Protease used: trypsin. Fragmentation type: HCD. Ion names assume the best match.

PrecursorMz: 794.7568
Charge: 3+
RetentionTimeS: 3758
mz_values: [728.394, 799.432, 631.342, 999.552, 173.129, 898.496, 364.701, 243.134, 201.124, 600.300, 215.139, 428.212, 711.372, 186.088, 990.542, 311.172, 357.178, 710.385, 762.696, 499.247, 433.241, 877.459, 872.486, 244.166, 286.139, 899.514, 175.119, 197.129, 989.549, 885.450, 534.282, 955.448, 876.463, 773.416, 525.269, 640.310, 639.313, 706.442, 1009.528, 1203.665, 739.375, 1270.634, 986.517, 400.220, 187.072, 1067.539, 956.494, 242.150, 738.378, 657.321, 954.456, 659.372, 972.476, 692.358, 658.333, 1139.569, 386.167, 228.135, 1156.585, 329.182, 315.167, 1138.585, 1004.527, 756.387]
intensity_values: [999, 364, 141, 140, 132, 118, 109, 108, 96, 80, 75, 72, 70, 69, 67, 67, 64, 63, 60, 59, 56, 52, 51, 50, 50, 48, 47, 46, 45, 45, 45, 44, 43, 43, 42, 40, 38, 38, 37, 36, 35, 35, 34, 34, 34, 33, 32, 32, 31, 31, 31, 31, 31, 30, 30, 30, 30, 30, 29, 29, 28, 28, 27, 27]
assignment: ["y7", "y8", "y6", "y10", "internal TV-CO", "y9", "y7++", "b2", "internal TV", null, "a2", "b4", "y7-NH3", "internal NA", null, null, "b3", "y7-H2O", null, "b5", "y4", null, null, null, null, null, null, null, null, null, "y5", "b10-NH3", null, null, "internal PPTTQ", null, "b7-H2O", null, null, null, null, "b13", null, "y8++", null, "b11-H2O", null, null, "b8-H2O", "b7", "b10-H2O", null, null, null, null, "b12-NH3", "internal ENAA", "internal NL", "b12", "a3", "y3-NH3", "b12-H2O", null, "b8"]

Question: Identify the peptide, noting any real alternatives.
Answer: LENAAGTVESLANLTVAPPTTQGK, secure, 99%

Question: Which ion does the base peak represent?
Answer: m/z 728.394 is due to y7, that is, the last 7 residues (PPTTQGK), charge 1+.

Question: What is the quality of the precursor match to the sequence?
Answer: Since the calculated m/z is 794.7552, the error works out to +2.0 ppm.

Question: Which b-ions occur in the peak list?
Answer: b2, b3, b4, b5, b7, b8, b12 and b13.